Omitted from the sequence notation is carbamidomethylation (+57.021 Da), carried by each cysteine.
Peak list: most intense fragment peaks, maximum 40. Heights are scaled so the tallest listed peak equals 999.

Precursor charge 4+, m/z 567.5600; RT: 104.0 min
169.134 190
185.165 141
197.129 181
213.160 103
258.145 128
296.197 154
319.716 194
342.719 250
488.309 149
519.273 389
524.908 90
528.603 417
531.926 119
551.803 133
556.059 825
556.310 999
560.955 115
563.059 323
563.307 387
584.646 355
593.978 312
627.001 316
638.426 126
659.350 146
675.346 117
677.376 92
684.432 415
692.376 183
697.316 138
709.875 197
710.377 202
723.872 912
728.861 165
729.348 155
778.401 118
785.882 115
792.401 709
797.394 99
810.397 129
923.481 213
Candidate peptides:
1. RFLEEATRVSQEHPVVLT(fo)K: 35%
Precursor neutral mass: 2266.211 Da
Peak labels:
169.134 internal PV-28
185.165 internal VL-28
197.129 internal PV
213.160 internal VL
258.145 y2-18
296.197 internal PVV
342.719 y6(2+)
488.309 y4
528.603 b13(3+)
551.803 b9(2+)
560.955 b14(3+)
563.059 parent-18(4+)
563.307 parent-17(4+)
593.978 b15(3+)
627.001 b16(3+)
659.350 b11(2+)
675.346 b5
684.432 y6
723.872 b12(2+)
792.401 b13(2+)

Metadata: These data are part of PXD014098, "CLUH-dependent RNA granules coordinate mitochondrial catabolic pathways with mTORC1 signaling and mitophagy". Species of origin: Mus musculus. The sample: material: primary hepatocytes; genotype: liver-specific Cluh knockout. enzyme=trypsin. MS instrument: Q Exactive | fragmentation: HCD.